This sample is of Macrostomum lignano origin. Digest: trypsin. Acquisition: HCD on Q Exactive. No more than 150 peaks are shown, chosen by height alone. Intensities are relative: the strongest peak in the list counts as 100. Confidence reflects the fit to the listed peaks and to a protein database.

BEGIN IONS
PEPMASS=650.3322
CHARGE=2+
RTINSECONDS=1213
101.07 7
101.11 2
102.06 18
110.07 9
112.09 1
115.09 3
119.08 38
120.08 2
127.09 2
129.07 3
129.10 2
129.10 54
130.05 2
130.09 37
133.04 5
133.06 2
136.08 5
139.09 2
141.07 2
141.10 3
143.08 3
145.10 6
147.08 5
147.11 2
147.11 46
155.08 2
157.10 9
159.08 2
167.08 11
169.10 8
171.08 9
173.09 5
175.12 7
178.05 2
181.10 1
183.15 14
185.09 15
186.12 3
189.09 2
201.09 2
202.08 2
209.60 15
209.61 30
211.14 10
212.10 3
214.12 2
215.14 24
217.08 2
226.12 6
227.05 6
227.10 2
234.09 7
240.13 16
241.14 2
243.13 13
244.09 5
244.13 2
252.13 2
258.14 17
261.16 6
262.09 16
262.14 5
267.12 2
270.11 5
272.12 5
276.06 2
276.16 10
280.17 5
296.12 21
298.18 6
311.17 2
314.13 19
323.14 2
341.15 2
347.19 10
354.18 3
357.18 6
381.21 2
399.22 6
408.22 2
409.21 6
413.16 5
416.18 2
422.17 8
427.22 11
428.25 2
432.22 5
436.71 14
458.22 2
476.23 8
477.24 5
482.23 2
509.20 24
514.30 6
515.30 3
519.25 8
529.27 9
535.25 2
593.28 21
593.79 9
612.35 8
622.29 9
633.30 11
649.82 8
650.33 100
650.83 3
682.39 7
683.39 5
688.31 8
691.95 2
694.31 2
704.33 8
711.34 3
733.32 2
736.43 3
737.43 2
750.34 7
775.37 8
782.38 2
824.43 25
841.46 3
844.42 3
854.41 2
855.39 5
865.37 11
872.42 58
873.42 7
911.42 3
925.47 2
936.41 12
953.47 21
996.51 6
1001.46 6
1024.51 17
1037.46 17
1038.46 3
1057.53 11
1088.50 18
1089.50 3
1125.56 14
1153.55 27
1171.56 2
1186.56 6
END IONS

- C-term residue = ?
  K (lysine).

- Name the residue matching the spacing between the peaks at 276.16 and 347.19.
  The difference is 71.03, which corresponds to alanine (A), residue mass 71.04.

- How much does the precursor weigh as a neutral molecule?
  Result 1298.650 Da; calc: (m/z − 1.00728) × 2.

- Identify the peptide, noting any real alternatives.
  1) LENVRPDEAEK [0.99]

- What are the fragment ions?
  precursor++ at 650.33 | y1-H2O at 129.10 | y1 at 147.11 | y1-NH3 at 130.09 | b10 at 1153.55 | b7 at 824.43 | a2 at 215.14 | b8 at 953.47 | Imm-E at 102.06 | b9 at 1024.51 | y2-H2O at 258.14 | a10 at 1125.56 | b2 at 243.13 | y9 at 1057.53 | y2 at 276.16 | y3 at 347.19 | y9++ at 529.27 | b5 at 612.35 | y6 at 688.31 | y4 at 476.23 | y10 at 1186.56 | b3 at 357.18 | a9 at 996.51 | int. PDEA at 413.16 | precursor++ M+1 at 650.83 | y7 at 844.42 | y4-H2O at 458.22 | y8-H2O at 925.47 | Imm-K at 101.11 | Imm-R-NH3 at 112.09
Probably mixed in: LPSEPAANSGNNK (2+, m/z 649.82): b2 at 211.14 | y2 at 261.16 | b3 at 298.18 | b4 at 427.22 | y4 at 432.22 | y5 at 519.25 | y6 at 633.30 | y7 at 704.33 | y8 at 775.37 | y9 at 872.42 | y10 at 1001.46 | y11 at 1088.50